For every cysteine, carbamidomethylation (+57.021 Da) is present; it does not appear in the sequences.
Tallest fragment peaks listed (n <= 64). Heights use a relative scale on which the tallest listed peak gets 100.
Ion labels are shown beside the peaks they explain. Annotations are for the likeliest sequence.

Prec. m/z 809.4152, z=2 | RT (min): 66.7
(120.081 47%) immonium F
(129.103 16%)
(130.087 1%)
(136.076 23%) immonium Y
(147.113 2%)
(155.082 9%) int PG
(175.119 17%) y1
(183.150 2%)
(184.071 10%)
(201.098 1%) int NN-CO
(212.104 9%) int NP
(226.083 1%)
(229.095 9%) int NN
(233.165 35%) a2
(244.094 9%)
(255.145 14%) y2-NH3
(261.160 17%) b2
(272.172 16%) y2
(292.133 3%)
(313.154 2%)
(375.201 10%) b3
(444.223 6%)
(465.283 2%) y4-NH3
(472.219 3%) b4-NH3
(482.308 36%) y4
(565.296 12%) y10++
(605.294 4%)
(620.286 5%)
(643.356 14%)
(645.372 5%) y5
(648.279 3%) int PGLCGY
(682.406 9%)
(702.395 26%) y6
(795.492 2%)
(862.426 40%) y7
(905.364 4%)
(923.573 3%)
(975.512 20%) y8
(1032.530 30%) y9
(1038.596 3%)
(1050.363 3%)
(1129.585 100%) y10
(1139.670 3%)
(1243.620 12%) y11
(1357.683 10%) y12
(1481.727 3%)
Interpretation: FLNNPGLCGYPLPR, 99%
Formula: C74H112N20O19S; Error: +1.6 ppm; Matched intensity: 83%; Cleavages seen: 11 of 13; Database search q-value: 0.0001; Residues whose order the peaks leave open: F1-L2, P11-L12

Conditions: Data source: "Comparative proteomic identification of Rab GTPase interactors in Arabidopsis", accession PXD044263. Sampled organism(s): Arabidopsis thaliana. Conditions of this sample: strain: Col-0; material: roots; treatment: naphthyl acetic acid; dose: 5 µM; time: 3 days after treatment (17 days growth); medium: 0.3x Murashige and Skoog, 1% sucrose, liquid; extract: anti-GFP co-immunoprecipitation of crosslinked microsomes. Proteolysis: trypsin. Analysis was carried out on Q Exactive.